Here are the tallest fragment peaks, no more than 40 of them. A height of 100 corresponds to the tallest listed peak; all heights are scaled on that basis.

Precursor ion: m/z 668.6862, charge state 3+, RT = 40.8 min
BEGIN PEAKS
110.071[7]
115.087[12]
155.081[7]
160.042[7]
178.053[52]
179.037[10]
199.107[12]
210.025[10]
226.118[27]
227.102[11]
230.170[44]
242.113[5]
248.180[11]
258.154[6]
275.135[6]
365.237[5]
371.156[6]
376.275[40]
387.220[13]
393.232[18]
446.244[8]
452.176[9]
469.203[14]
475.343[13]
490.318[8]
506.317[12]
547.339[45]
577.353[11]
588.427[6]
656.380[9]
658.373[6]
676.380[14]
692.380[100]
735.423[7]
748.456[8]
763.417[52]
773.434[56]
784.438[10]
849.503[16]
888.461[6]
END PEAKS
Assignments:
376.275  y1
490.318  y2
547.339  y3
676.380  y4
773.434  y5
387.220  y5++
888.461  y6
393.232  b1
506.317  b2
577.353  b3
692.380  b4
763.417  b5
658.373  y4-H2O
365.237  a1
735.423  a5
199.107  int(PE-CO)
226.118  int(PQ)
227.102  int(PE)
469.203  int(PQQD)
230.170  intact tag
Call: [+229.1629]-YLADAPQQDPEGNK[+229.1629]
ID confidence: almost certain
PTMs: a TMT 6/10/11-plex tag on the N-terminus and a TMT 6/10/11-plex tag on K14 | Explained intensity: 70% | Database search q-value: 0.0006 | Order not shown by the fragments: P6-Q8

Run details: The peptides result from digestion with trypsin.